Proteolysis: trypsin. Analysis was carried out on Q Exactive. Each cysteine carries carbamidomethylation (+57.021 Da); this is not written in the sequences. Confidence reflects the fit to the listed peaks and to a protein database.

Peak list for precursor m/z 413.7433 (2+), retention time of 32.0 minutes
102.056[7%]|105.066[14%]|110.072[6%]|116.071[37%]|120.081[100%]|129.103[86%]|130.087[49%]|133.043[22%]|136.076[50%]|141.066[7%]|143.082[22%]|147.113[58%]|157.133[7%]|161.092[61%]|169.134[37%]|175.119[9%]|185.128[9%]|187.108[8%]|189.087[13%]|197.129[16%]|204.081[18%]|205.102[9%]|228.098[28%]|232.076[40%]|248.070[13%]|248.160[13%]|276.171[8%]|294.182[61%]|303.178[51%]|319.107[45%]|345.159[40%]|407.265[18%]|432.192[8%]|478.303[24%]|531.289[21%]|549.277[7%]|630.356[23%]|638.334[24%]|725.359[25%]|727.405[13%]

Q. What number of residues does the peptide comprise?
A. Residues: 7.

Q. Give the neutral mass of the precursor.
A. 825.472 Da, i.e. (m/z − 1.00728) × 2.

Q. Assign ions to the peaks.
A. 303.178 y2; 169.134 a2; 630.356 y5; 531.289 y4; 197.129 b2; 727.405 y6; 175.119 y1

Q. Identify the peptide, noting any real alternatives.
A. VPVLDQR
Confidence: 0.99

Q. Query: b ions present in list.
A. b2.

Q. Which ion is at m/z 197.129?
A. The annotation at m/z 197.129 is b2, which stands for the first 2 residues (VP), charge 1+.